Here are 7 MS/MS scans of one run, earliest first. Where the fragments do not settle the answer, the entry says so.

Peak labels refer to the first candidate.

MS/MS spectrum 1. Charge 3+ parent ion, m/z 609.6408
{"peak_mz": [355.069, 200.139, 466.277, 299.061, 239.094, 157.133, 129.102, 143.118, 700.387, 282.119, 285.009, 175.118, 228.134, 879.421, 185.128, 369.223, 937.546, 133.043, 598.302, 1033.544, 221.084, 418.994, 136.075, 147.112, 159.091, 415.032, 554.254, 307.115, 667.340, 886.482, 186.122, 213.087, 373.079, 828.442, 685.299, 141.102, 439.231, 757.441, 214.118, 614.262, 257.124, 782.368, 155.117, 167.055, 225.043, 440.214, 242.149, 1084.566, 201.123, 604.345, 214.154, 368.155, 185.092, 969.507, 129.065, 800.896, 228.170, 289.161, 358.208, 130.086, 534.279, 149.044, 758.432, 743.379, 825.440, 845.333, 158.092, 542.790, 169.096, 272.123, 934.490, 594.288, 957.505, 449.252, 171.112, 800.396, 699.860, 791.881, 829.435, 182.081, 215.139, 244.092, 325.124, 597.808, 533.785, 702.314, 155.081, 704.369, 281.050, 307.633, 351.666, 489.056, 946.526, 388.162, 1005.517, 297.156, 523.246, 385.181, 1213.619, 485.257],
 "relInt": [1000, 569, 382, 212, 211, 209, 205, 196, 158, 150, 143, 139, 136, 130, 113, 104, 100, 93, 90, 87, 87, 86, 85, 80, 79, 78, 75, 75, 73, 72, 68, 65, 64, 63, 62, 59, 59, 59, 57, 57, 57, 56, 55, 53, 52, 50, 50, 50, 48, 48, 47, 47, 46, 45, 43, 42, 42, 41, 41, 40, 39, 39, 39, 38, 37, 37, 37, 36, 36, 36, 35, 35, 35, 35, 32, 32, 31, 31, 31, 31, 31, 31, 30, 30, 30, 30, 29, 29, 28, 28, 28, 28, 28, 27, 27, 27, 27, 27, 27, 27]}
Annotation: 158.092 y1-NH3 | 159.091 immonium W | 175.118 y1 | 200.139 a2 | 228.134 b2 | 369.223 y3 | 385.181 int QQQ | 388.162 int NSW | 449.252 y4-NH3 | 466.277 y4 | 534.279 y9-NH3(2+) | 542.790 y9(2+) | 598.302 y10-NH3(2+) | 699.860 y11(2+) | 700.387 y6 | 743.379 y12(2+) | 791.881 y13-NH3(2+) | 800.396 y13(2+) | 800.896 y13(2+)+i | 828.442 y7 | 829.435 y7+i | 1084.566 y9
Best match: [Carbamidomethyl]-GLNSWQQQQPHPPPR
Certainty: moderate, 65%

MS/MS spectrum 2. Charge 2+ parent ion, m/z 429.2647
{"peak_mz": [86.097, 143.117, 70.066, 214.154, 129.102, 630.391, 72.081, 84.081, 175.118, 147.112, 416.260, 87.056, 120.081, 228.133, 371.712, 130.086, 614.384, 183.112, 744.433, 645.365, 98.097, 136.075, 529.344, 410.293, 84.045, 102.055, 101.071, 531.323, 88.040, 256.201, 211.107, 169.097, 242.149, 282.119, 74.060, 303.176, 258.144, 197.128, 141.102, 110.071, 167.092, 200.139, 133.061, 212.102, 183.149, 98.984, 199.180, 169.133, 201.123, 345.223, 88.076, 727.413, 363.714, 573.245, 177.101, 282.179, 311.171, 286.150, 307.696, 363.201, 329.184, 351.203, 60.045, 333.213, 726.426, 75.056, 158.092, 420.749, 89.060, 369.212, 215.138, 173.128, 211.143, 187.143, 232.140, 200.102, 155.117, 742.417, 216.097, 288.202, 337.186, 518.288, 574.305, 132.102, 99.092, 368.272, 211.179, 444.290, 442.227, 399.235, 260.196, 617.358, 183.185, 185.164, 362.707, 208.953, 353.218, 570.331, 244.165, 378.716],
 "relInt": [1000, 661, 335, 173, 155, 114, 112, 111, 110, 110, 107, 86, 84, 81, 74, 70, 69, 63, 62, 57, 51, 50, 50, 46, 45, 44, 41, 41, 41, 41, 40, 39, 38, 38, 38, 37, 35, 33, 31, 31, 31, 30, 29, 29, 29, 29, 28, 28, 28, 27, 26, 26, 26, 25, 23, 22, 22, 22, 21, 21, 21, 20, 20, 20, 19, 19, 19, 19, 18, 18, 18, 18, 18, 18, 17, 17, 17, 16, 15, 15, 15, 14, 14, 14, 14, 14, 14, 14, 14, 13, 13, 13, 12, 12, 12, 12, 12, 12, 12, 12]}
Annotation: 74.060 immonium T | 84.045 immonium Q-NH3 | 86.097 immonium L/I | 87.056 immonium N | 101.071 immonium Q | 158.092 y1-NH3 | 175.118 y1 | 200.139 a2 | 211.107 b2-NH3 | 228.133 b2 | 286.150 y2-NH3 | 303.176 y2 | 311.171 b3-H2O | 329.184 b3 | 363.714 y6-H2O(2+) | 399.235 y3-NH3 | 416.260 y3 | 420.749 precursor-NH3(2+) | 529.344 y4 | 630.391 y5 | 726.426 y6-H2O | 727.413 y6-NH3 | 744.433 y6
Best match: LNTLLQR
Certainty: high, 90%

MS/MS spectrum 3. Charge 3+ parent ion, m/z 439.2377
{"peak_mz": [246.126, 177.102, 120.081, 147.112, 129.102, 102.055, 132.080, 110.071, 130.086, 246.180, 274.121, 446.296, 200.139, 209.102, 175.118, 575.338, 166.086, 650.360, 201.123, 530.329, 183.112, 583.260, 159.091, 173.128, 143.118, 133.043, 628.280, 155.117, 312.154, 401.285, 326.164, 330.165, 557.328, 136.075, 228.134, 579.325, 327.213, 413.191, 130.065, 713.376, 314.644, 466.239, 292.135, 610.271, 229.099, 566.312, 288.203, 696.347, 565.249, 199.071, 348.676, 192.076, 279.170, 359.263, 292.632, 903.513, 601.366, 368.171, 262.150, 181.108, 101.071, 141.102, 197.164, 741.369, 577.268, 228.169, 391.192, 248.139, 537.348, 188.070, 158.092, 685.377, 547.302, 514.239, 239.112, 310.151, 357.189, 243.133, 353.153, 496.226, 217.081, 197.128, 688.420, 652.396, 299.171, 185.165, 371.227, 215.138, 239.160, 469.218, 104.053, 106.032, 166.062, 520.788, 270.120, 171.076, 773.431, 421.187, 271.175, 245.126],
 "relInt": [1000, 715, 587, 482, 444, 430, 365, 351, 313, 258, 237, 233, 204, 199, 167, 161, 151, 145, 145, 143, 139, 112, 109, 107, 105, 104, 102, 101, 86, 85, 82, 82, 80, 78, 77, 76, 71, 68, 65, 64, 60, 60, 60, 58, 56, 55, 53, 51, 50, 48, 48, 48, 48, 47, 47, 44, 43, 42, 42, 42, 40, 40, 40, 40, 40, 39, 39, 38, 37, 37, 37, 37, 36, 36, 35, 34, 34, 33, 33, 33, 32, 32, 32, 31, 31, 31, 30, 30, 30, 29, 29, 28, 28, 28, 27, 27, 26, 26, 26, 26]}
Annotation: 102.055 immonium E | 110.071 immonium H | 120.081 immonium F | 129.102 y1-H2O | 130.086 y1-NH3 | 147.112 y1 | 177.102 a1 | 215.138 y4-NH3(2+) | 228.169 y2-H2O | 246.180 y2 | 248.139 a2 | 279.170 y5-H2O(2+) | 292.135 int AHT-H2O | 310.151 int AHT | 312.154 int IES-H2O | 314.644 b5(2+) | 330.165 int IES | 353.153 int HTN | 359.263 y3 | 413.191 b3 | 446.296 y4 | 466.239 int HTNI | 496.226 b4-H2O | 514.239 b4 | 520.788 y9(2+) | 547.302 y10-H2O(2+) | 557.328 y5-H2O | 575.338 y5 | 610.271 b5-H2O | 628.280 b5 | 688.420 y6 | 713.376 a6 | 741.369 b6 | 903.513 y8
Best match: [Carbamidomethyl]-FAHTNIESLVK
Certainty: moderate, 65%
Also possible: FAH[Carbamidomethyl]TNIESLVK, very low, 5%
Same sequence; the site is what is uncertain.

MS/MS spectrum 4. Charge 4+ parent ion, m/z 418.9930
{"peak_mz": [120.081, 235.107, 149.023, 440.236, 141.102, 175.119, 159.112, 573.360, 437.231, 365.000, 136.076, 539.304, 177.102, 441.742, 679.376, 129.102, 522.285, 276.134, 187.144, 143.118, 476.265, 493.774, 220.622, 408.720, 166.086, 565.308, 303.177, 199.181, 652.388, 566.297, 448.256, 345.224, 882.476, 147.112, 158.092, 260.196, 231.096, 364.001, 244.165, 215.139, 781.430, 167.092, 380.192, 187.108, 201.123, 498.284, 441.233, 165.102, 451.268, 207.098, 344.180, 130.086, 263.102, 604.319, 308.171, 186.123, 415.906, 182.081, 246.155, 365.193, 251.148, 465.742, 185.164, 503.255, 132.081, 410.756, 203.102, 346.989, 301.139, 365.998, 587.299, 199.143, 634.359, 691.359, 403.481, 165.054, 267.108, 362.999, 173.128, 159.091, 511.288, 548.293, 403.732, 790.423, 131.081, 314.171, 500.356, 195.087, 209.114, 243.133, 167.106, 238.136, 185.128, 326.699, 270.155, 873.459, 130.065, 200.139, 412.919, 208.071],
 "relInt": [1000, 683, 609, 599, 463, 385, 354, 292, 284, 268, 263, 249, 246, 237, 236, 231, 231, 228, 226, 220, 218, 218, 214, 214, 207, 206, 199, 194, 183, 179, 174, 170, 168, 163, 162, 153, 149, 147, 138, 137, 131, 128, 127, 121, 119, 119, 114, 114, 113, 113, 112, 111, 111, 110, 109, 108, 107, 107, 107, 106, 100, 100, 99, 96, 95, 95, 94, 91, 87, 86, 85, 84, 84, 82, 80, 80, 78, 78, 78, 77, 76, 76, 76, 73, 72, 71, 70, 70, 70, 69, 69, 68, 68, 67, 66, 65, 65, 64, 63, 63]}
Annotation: 141.102 b2-H2O(2+) | 158.092 y1-NH3 | 175.119 y1 | 186.123 b1 | 220.622 y3(2+) | 270.155 y4(2+) | 303.177 y2 | 326.699 y5(2+) | 344.180 int ITE | 365.193 int VHQ | 380.192 int LEH | 415.906 y10(3+) | 440.236 y3 | 441.233 y3+i | 441.742 y7(2+) | 498.284 y8(2+) | 511.288 b8(2+) | 539.304 y4 | 565.308 b4 | 652.388 y5 | 781.430 y6 | 882.476 y7
Best match: [Carbamidomethyl]-KLEHLITELVHQR
Certainty: moderate, 65%
Also possible: KLEH[Carbamidomethyl]LITELVHQR, very low, 20%
Same sequence; the site is what is uncertain.

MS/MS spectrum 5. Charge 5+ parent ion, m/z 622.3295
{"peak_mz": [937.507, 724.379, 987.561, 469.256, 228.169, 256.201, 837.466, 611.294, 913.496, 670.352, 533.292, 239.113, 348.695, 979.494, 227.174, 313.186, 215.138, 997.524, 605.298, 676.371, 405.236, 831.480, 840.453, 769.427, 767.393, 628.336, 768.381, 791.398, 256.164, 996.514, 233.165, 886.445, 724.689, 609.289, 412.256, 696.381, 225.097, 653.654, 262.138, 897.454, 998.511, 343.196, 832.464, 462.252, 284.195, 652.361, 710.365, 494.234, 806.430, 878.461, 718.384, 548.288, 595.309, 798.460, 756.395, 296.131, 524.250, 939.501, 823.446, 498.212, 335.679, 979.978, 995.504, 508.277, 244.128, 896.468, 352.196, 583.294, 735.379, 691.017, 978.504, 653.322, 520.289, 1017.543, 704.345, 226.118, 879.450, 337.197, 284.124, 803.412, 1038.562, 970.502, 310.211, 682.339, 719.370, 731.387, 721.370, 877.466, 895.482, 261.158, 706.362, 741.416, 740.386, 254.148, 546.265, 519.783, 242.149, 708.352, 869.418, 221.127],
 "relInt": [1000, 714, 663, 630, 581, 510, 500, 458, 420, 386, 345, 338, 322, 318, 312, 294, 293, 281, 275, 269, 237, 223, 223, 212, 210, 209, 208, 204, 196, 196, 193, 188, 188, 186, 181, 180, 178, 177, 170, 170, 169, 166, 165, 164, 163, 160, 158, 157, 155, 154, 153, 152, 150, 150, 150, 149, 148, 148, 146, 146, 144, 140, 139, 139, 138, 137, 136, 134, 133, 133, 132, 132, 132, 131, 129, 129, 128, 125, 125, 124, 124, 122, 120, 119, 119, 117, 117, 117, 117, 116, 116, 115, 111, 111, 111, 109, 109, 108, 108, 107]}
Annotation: 227.174 b2 | 244.128 y2-H2O | 262.138 y2 | 284.124 int PAD | 296.131 int HAS | 335.679 y6(2+) | 462.252 y4 | 469.256 y9(2+) | 498.212 int LSHC[Carbamidomethyl] | 519.783 y10(2+) | 520.289 y10(2+)+i | 533.292 y5 | 583.294 a5 | 611.294 b5 | 653.322 y18(3+) | 653.654 y18(3+)+i | 670.352 y6 | 691.017 y19(3+) | 696.381 a6 | 706.362 b6-H2O | 724.379 b6 | 724.689 y20(3+) | 769.427 y7 | 803.412 y15(2+) | 823.446 y8-NH3 | 837.466 b7 | 840.453 y8 | 886.445 y24(3+) | 895.482 b16-H2O(2+) | 937.507 y9 | 979.494 y18(2+) | 1038.562 y10
Best match: LLSHC[Carbamidomethyl]LLVTLASH[Carbamidomethyl]HPADFTPAVHASLDK
Certainty: low, 50%
Also possible: LLSHC[Carbamidomethyl]LLVTLASHH[Carbamidomethyl]PADFTPAVHASLDK, very low, 20%
Same sequence; the site is what is uncertain.

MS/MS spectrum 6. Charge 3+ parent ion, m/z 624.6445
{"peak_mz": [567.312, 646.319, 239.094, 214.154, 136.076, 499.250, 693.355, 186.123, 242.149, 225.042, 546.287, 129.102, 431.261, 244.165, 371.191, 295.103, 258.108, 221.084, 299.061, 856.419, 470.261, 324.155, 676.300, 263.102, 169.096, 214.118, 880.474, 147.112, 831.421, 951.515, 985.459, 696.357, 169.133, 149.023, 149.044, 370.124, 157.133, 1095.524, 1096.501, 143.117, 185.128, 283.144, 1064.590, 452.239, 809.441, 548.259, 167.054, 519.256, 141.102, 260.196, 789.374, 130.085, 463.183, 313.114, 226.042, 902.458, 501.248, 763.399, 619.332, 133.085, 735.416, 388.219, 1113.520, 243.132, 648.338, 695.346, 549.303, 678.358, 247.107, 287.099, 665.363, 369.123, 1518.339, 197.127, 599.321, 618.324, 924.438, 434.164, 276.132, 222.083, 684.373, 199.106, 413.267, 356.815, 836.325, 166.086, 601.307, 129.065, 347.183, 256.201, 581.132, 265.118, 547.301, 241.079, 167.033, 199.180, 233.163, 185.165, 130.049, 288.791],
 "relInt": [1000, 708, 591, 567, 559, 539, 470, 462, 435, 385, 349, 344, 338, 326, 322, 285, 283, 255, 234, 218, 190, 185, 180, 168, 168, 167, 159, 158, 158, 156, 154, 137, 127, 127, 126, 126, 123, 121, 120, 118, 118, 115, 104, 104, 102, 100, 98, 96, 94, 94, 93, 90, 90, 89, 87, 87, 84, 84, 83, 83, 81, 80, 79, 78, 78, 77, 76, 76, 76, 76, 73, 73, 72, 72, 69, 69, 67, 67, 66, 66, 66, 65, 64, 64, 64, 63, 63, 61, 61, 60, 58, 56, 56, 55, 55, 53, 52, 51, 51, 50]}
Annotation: 129.065 b1 | 129.102 y1-H2O | 130.085 y1-NH3 | 136.076 immonium Y | 147.112 y1 | 214.154 a2 | 242.149 b2 | 260.196 y2 | 287.099 int DGN | 347.183 y6(2+) | 371.191 b3 | 431.261 y4 | 434.164 int FDGN | 499.250 b4 | 501.248 y12(3+) | 546.287 y5 | 548.259 y9-H2O(2+) | 618.324 a5 | 646.319 b5 | 693.355 y6 | 856.419 y7 | 985.459 y8 | 1096.501 y9-NH3 | 1113.520 y9
Best match: [Carbamidomethyl]-ALEQFLQEYFDGNLK
Certainty: high, 90%

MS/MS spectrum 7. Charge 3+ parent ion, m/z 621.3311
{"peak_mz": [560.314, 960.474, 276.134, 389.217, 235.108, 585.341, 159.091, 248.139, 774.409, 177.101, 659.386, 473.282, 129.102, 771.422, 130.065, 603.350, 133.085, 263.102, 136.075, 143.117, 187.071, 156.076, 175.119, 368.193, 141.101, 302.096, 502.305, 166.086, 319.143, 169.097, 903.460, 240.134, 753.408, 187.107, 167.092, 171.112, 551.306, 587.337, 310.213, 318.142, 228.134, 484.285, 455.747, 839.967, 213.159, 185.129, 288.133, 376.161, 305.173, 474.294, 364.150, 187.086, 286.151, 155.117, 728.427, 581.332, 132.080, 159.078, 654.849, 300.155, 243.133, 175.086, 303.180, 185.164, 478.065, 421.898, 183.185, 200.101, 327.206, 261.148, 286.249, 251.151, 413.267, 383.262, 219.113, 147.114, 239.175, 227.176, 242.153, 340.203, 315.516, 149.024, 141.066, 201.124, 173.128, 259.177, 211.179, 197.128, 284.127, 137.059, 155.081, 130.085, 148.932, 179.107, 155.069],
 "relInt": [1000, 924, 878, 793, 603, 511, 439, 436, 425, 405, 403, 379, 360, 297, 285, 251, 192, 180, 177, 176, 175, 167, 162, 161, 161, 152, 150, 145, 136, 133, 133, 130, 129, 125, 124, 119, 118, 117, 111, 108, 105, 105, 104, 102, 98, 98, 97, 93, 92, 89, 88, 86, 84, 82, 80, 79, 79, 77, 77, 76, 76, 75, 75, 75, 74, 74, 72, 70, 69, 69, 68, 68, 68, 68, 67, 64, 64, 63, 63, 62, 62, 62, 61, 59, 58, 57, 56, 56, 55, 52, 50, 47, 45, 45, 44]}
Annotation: 143.117 int IG-CO | 159.078 int GE-CO | 159.091 immonium W | 169.097 int VS-H2O | 171.112 int IG | 175.119 y1 | 177.101 a1 | 185.129 int AL | 187.071 int GE | 187.107 int VS | 227.176 int LI | 242.153 int LQ | 248.139 a2 | 276.134 b2 | 286.151 y2-NH3 | 288.133 int TW | 300.155 int IGE | 302.096 int GED | 303.180 y2 | 389.217 b3 | 473.282 y4 | 502.305 b4 | 560.314 y5 | 585.341 b5-H2O | 603.350 b5 | 659.386 y6 | 771.422 b6-H2O | 774.409 y7 | 903.460 y8 | 960.474 y9
Best match: [Carbamidomethyl]-FALITWIGEDVSGLQR
Certainty: moderate, 70%

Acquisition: Conditions of this sample: material: lung. Proteins were cut into peptides with trypsin. Ions fragmented via HCD.